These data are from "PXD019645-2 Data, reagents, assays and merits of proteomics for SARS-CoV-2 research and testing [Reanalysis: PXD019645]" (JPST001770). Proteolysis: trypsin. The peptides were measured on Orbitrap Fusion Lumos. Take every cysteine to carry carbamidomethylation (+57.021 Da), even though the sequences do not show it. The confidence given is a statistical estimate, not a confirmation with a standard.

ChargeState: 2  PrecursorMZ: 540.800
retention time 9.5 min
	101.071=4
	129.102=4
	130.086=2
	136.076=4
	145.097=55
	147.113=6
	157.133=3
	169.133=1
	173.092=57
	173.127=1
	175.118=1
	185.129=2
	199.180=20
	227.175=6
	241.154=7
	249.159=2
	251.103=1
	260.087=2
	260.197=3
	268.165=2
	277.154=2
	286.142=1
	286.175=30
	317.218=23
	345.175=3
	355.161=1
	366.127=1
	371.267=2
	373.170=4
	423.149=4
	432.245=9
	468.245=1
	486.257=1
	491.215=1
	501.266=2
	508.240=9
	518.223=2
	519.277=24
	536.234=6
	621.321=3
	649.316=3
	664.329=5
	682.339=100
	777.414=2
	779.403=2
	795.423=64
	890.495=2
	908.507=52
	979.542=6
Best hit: TALIYSDGLK [0.99]
Mods: none | Bonds covered: 9 of 9 | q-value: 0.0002 | Neutral mass: 1079.585 Da
Peak assignments: y1-H2O (129.10), y1-NH3 (130.09), Y immonium (136.08), a2 (145.10), y1 (147.11), int AL-CO (157.13), b2 (173.09), int AL (185.13), int LI-CO (199.18), int LI (227.18), int IY-CO (249.16), int YS (251.10), int SDG (260.09), y2 (260.20), b3-H2O (268.17), int IY (277.15), b3 (286.18), y3 (317.22), int YSD (366.13), int SDGL (373.17), int YSDG (423.15), y4 (432.25), y5-H2O (501.27), y5 (519.28), y6-H2O (664.33), y6 (682.34), y7-H2O (777.41), y7 (795.42), y8-H2O (890.50), y8 (908.51), y9 (979.54)